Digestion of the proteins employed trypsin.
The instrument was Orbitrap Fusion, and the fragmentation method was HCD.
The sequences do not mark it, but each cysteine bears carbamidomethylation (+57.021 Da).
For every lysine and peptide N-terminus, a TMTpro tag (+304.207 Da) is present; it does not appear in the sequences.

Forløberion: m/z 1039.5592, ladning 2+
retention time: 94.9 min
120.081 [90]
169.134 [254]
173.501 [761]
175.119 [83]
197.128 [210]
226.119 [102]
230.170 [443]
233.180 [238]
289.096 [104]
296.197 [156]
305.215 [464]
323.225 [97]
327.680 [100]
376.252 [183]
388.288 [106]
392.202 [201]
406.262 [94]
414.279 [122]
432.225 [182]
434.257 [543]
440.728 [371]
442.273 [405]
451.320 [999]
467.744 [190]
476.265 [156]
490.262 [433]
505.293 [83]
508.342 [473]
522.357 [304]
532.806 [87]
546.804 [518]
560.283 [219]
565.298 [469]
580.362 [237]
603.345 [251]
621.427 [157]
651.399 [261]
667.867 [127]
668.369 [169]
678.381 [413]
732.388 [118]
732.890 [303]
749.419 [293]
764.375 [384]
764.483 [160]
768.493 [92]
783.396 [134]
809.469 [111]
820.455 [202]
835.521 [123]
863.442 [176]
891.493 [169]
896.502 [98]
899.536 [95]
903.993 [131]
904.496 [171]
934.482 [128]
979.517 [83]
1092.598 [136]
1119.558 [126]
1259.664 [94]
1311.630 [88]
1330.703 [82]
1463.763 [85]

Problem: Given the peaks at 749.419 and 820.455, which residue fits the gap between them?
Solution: Difference 71.036, in line with alanine (A) (residue mass 71.037).

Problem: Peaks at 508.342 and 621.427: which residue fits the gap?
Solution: The gap is 113.085, which matches leucine or isoleucine (L/I), residue mass 113.084.

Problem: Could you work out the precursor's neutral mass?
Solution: The m/z less the proton mass (1.00728), all multiplied by 2, is 2077.104 Da.

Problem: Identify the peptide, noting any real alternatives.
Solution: EMLAAACQMFLGK
Match confidence: firm, 99%

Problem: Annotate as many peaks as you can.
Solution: 451.320 is y1; 508.342 is y2; 621.427 is y3; 768.493 is y4; 899.536 is y5; 434.257 is b1; 565.298 is b2; 678.381 is b3; 749.419 is b4; 820.455 is b5; 891.493 is b6; 406.262 is a1; 392.202 is int MFL; 120.081 is immonium F; 305.215 is whole tag

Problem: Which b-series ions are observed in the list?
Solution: b1, b2, b3, b4, b5 and b6.